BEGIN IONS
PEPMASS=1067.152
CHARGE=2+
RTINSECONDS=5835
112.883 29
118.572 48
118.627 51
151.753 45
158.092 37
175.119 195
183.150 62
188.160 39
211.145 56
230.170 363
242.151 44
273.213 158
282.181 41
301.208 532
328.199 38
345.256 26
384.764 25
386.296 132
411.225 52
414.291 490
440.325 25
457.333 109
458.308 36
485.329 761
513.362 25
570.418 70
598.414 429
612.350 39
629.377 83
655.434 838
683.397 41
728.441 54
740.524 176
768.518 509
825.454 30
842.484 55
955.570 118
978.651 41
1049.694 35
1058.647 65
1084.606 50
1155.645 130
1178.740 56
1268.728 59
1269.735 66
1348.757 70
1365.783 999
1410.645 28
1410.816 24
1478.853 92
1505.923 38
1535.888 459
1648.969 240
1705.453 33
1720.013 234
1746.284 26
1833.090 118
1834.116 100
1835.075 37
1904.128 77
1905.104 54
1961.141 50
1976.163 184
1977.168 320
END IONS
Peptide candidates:
  [TMT6plex]-ALALGLPIAELNVGGGLGIR	99%
PTMs: a TMT 6/10/11-plex tag on the N-terminus | Calculated monoisotopic mass: 2132.2884 Da | Share of listed intensity explained: 87% | Bonds covered: 15 of 19 | Order not shown by the fragments: L17-I19
Fragment annotation: {"y1+": 175.119, "y4+": 458.308, "y7+": 629.377, "y8+": 728.441, "y9+": 842.484, "y10+": 955.570, "y11+": 1084.606, "y12+": 1155.645, "y13+": 1268.728, "y14+": 1365.783, "y14++": 683.397, "y16+": 1535.888, "y17+": 1648.969, "y18+": 1720.013, "y19+": 1833.090, "b1+": 301.208, "b2+": 414.291, "b3+": 485.329, "b4+": 598.414, "b5+": 655.434, "b6+": 768.518, "b8+": 978.651, "b9+": 1049.694, "b10+": 1178.740, "y1-NH3+": 158.092, "y3-NH3+": 328.199, "y7-NH3+": 612.350, "y9-NH3+": 825.454, "y14-NH3+": 1348.757, "a1+": 273.213, "a2+": 386.296, "a3+": 457.333, "a4+": 570.418, "a6+": 740.524, "precursor-NH3++": 1058.647, "internal LP-CO": 183.150, "internal LP": 211.145, "internal ALG": 242.151, "internal PIA": 282.181, "internal PIAE": 411.225, "tag ion": 230.170, "y13+ isotope": 1269.735, "y19+ isotope": 1834.116}

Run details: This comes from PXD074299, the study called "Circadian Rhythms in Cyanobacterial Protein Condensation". Organism(s): Synechococcus elongatus PCC 7942 = FACHB-805. Sample conditions: strain: PCC 7942; time: dusk; extract: insoluble pellet fraction. The protein sample was treated with trypsin for digestion. Run on Orbitrap Fusion Lumos, fragmented with HCD.